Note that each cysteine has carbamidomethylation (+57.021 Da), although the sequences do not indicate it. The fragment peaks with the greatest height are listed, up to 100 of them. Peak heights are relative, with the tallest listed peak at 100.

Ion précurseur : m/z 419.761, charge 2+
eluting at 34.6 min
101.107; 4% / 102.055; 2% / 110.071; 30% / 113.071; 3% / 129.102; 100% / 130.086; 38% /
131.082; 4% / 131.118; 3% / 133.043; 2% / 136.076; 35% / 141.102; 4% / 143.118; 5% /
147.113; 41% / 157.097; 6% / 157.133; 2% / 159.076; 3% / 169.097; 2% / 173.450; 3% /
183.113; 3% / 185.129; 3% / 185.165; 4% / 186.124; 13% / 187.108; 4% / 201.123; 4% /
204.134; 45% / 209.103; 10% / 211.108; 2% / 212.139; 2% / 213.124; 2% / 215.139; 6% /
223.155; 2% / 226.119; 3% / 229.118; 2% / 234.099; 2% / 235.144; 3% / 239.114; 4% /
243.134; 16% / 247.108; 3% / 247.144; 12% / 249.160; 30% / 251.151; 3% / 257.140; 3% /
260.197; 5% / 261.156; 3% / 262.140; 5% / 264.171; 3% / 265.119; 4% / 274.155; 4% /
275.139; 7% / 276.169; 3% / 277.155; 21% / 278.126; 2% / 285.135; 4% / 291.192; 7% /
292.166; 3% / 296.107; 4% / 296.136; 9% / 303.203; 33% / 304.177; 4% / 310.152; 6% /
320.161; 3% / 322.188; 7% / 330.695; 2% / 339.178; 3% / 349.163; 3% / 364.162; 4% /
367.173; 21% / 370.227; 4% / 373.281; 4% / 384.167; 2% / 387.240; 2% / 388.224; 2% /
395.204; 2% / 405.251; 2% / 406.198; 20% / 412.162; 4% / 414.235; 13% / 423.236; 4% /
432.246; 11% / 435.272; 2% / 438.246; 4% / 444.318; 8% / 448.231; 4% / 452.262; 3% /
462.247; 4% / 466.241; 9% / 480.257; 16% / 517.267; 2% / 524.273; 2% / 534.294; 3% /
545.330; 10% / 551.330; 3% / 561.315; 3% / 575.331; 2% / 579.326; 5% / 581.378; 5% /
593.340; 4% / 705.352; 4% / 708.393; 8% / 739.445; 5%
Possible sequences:
1. VGTHALIK 99%
PTMs: none; Calculated monoisotopic mass: 837.5072 Da; Intensity explained: 41%; Backbone bonds with an ion: 7 of 7; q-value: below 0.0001; Protein match: DNA-directed RNA polymerase subunit beta' (rpoC, Q8RHI7); Residues: 531-538; Precursor neutral mass: 837.507 Da; Order not shown by the fragments: none
Assigned peaks: 101.11 is imm. K; 110.07 is imm. H; 129.10 is a(2); 130.09 is y(1)-NH3; 147.11 is y(1); 157.10 is b(2); 260.20 is y(2); 278.13 is int(GTH-H2O); 291.19 is y(5)++; 296.14 is int(GTH); 310.15 is int(THA); 322.19 is int(HAL); 367.17 is int(GTHA); 370.23 is y(7)++; 373.28 is y(3); 395.20 is b(4); 423.24 is int(THAL); 435.27 is int(HALI); 438.25 is a(5); 444.32 is y(4); 448.23 is b(5)-H2O; 466.24 is b(5); 551.33 is a(6); 561.32 is b(6)-H2O; 579.33 is b(6); 581.38 is y(5); 739.45 is y(7)
Looks chimeric with: KYIEVGK/2 at m/z 418.75, with 204.13 is y(2); 292.17 is b(2); 303.20 is y(3); 405.25 is b(3); 432.25 is y(4); 534.29 is b(4); 545.33 is y(5); 708.39 is y(6)

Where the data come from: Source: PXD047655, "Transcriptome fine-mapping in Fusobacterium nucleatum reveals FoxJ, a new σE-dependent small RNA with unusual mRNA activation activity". The sample derives from Fusobacterium nucleatum subsp. nucleatum ATCC 23726. Sample details: strain: ATCC 23726; material: cells; genome: NZ_CP028109.1. The proteins had been digested by trypsin. The spectra come from Orbitrap Fusion, and fragmentation was by HCD.